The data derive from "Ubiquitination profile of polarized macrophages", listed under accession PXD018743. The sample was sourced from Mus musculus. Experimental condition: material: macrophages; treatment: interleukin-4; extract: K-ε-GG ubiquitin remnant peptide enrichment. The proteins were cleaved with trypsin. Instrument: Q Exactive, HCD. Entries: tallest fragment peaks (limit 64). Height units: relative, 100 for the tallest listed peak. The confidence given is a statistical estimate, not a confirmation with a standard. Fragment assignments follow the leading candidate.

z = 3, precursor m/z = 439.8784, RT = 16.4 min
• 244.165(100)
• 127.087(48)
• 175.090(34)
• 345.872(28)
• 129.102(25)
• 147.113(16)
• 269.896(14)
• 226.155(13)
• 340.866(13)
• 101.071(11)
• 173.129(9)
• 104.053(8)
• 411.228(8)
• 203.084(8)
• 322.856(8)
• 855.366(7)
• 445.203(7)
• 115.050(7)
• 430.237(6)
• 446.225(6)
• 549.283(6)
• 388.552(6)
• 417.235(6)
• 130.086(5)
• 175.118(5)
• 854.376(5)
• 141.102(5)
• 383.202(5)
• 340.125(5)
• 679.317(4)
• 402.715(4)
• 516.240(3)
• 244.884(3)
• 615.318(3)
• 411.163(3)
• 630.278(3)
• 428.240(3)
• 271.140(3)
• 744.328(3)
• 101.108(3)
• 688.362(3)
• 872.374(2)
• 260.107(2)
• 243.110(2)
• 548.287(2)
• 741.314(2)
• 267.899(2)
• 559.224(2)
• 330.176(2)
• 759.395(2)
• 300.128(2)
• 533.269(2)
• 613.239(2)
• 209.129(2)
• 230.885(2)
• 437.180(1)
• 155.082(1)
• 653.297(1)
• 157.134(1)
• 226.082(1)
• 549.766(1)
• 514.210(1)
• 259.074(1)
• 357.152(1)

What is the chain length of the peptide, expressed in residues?
Peptide length = 11 residues.

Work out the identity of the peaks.
* 147.113 = y1
* 244.165 = y2
* 446.225 = y4
* 688.362 = y5
* 759.395 = y6
* 203.084 = b2
* 559.224 = b5
* 129.102 = y1-18
* 130.086 = y1-17
* 226.155 = y2-18
* 549.766 = y9-17^2+
* 613.239 = b6-17
* 175.090 = a2
* 300.128 = int(NNA)
* 357.152 = int(QNN)
* 445.203 = int(K[GG]SD)
* 516.240 = int(AK[GG]SD)
* 101.071 = immonium Q
* 101.108 = immonium K
* 104.053 = immonium M

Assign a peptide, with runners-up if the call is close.
AMQNNAK[GG]SDPK, probability 0.99

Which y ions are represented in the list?
y1, y2, y4, y5 and y6.

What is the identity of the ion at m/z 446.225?
m/z 446.225 corresponds to y4, i.e. the last 4 residues (SDPK), charge 1+.

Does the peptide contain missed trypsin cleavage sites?
Count: 0.

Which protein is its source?
Proteasomal ubiquitin receptor ADRM1 (Adrm1, Q9JKV1), residues 380 to 390 (not unique: other genes encoding it, 1).